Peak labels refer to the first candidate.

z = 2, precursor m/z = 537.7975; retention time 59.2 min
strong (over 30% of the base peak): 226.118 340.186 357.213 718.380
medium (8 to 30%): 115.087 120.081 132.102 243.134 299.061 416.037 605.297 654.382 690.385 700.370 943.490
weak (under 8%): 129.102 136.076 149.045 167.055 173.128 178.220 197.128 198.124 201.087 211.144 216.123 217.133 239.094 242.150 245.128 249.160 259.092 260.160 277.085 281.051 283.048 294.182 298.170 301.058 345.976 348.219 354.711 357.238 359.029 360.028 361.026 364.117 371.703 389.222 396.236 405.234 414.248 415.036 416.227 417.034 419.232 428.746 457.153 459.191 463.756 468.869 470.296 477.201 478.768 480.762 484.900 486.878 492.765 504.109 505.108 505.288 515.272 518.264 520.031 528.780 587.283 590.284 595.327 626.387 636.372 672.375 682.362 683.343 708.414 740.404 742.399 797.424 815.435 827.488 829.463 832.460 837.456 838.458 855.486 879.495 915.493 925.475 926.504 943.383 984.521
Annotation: 132.102 (y1 +I), 260.160 (y2 +Q), 357.213 (y3 +P), 470.296 (y4 +L), 389.222 (b3 +KIM(+15.99)), 518.264 (b4 +E), 605.297 (b5 +S), 718.380 (b6 +L), 815.435 (b7 +P), 943.490 (b8 +Q), 242.150 (y2-H2O), 243.134 (y2-NH3), 340.186 (y3-NH3), 587.283 (b5-H2O), 654.382 (b6-CH4SO), 700.370 (b6-H2O), 797.424 (b7-H2O), 879.495 (b8-CH4SO), 925.475 (b8-H2O), 690.385 (a6), 915.493 (a8), 198.124 (internal-PQ-CO), 211.144 (internal-LP), 226.118 (internal-PQ), 277.085 (internal-M(+15.99)E), 364.117 (internal-M(+15.99)ES), 477.201 (internal-IM(+15.99)ES)
Peptide call: KIM(+15.99)ESLPQI
Certainty: confident
Close rivals: none
Modified residues: oxidation on M3
Calculated monoisotopic mass: 1073.5791 Da
Mass error: +1.3 ppm
Intensity explained: 60%
Cleavages seen: 6 of 8
Observed mass: 1073.580 Da
Another precursor seems to contribute: FPNRLNLEA [z=2] - 245.128 (b2), 515.272 (b4), 742.399 (b6), 855.486 (b7), 926.504 (y8), 984.521 (b8)

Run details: Organism: Homo sapiens. Sample details: extract: HLA-I bound peptides (immunoprecipitation). Digestion: none; peptides measured without protease treatment. MS2 spectra: HCD, acquired on Orbitrap Fusion Lumos.